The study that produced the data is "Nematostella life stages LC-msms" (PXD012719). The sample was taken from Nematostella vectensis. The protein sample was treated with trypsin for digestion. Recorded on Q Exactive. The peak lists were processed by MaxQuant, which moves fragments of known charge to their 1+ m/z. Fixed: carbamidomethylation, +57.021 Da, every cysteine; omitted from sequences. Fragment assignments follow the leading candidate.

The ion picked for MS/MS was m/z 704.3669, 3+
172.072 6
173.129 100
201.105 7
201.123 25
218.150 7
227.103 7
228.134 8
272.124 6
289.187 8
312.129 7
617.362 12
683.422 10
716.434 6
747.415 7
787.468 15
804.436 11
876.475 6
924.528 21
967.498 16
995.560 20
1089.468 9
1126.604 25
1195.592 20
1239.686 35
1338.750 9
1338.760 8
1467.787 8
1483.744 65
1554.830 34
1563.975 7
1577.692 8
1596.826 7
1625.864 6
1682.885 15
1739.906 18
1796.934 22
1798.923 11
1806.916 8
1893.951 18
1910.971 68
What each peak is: 218.150 y2 +AK, 289.187 y3 +A, 617.362 y6 +SQL, 716.434 y7 +V, 787.468 y8 +A, 924.528 y9 +H, 995.560 y10 +A, 1126.604 y11 +M, 1239.686 y12 +L, 1338.760 y13 +V, 1467.787 y14 +E, 1554.830 y15 +S, 1625.864 y16 +A, 1682.885 y17 +G, 1739.906 y18 +G, 1796.934 y19 +G, 1910.971 y20 +N, 201.123 b2 +TV, 1893.951 b20, 804.436 y16-H2O++, 173.129 a2, 172.072 NG internal
Potential peptides:
- TVNGGGASEVLMAHAVSQLAAK (99%)
Modifications: none | Formula: C89H151N27O30S | Theoretical neutral mass: 2110.0841 Da | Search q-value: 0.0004 | Observed mass: 2110.079 Da | Residues whose order the peaks leave open: T1-V2, S17-L19, A21-K22